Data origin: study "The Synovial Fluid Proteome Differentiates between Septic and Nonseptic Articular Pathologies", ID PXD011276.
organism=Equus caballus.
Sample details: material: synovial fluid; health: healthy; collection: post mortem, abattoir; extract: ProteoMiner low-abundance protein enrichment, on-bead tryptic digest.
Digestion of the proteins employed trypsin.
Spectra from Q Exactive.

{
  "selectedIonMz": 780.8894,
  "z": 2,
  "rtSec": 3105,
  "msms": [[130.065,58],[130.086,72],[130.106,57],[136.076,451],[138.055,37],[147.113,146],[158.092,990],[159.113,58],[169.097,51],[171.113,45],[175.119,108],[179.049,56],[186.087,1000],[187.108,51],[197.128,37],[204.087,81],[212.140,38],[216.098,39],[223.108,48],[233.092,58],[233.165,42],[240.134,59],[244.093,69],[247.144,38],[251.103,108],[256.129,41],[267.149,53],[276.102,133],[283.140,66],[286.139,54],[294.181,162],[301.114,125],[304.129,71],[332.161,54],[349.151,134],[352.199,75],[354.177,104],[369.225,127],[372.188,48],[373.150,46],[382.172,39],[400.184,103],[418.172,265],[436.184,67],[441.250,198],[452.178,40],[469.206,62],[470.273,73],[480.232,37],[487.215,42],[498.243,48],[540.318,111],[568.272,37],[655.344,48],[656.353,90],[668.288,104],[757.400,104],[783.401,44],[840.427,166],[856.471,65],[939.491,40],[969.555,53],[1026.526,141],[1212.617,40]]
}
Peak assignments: [(130.086, "y1-NH3"), (136.076, "Y immonium"), (147.113, "y1"), (158.092, "a2"), (159.113, "internal SV-CO"), (169.097, "internal SV-H2O"), (186.087, "b2"), (187.108, "internal SV"), (223.108, "internal YS-CO"), (233.092, "internal YS-H2O"), (244.093, "internal GAD"), (247.144, "internal VF"), (251.103, "internal YS"), (286.139, "internal ADV"), (294.181, "y2"), (301.114, "internal GGAD"), (349.151, "b3"), (418.172, "b4-H2O"), (436.184, "b4"), (441.250, "y3"), (540.318, "y4"), (655.344, "y5"), (783.401, "y7"), (840.427, "y8"), (939.491, "y9"), (1026.526, "y10"), (1212.617, "y12")]
Peptide call: (cam)-GAYSVSVGGADVFFK
Probability correct: 0.75
Runners-up: none in contention
Observed mass: 1559.764 Da